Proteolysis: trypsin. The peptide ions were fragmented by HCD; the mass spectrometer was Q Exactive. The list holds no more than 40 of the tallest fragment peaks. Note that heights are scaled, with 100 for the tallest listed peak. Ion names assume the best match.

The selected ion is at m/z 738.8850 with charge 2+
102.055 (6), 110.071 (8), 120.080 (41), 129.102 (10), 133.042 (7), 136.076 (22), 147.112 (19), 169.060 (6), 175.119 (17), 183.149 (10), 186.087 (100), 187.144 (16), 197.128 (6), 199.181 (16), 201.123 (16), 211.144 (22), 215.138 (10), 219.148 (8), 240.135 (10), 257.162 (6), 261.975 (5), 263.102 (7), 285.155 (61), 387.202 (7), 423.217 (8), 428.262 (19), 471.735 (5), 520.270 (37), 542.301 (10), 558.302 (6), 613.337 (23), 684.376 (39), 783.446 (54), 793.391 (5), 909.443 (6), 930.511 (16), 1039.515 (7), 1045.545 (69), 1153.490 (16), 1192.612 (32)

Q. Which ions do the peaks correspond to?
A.
m/z 186.09: b(2)
m/z 1045.55: y(10)
m/z 285.16: b(3)
m/z 783.45: y(8)
m/z 120.08: immonium F
m/z 684.38: y(7)
m/z 1192.61: y(11)
m/z 613.34: y(6)
m/z 428.26: y(4)
m/z 175.12: y(1)
m/z 930.51: y(9)
m/z 542.30: y(5)
m/z 263.10: int FN(+0.98)
m/z 257.16: a(3)
m/z 197.13: int PV
m/z 169.06: b(2)-NH3
m/z 793.39: b(7)

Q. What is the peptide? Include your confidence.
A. ANVFN(+0.98)FVAANPVGR 0.99

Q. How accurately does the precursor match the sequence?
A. Expected m/z 738.8833; deviation +2.3 ppm.

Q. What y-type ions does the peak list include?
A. y1, y4, y5, y6, y7, y8, y9, y10 and y11.

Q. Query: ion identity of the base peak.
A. At m/z 186.087 the ion is b(2), which denotes the first 2 residues (AN), charge 1+.

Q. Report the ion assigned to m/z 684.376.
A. Peak at m/z 684.376, assigned y(7): the last 7 residues (AANPVGR), charge 1+.